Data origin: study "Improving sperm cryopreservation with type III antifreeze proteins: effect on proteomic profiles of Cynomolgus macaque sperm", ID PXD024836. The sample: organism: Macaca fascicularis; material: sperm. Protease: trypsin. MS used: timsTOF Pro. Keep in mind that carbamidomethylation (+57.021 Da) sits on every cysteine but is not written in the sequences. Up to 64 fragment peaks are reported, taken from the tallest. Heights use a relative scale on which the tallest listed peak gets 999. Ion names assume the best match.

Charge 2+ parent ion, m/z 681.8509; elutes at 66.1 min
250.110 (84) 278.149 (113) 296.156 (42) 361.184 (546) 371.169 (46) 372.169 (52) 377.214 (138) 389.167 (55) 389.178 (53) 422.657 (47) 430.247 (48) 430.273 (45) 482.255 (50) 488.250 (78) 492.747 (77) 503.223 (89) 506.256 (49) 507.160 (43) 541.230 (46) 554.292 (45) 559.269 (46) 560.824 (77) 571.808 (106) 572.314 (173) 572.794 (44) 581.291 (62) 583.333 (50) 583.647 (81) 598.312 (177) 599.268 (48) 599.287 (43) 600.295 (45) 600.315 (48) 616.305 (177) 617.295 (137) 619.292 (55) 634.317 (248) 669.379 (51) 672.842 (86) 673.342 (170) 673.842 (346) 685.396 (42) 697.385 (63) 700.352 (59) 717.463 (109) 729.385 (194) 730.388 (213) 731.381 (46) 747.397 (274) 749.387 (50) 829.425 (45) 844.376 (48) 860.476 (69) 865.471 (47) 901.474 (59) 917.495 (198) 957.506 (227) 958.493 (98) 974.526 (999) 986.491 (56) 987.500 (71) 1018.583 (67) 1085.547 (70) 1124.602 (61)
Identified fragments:
278.15,y2
361.18,a4
371.17,b4-H2O
377.21,y3
389.18,b4
488.25,y4-H2O
503.22,b6
506.26,y4
571.81,y11++
616.31,b7
617.30,y5-NH3
634.32,y5
672.84,prec-H2O++
673.34,prec-NH3++
729.39,b8
730.39,y6-NH3
747.40,y6
860.48,y7
917.50,y8
957.51,y9-NH3
958.49,a10
974.53,y9
986.49,b10
1085.55,b11
1124.60,y11-H2O
Sequences that fit:
- GYS[-18.0106]VGGLLQEVMK: 0.90
PTMs: dehydration on S3
Error: -10.3 ppm
Backbone bonds with an ion: 9 of 12
Observed mass: 1361.687 Da
Residues the ladder does not order: G1-Y2, S3-V4, M12-K13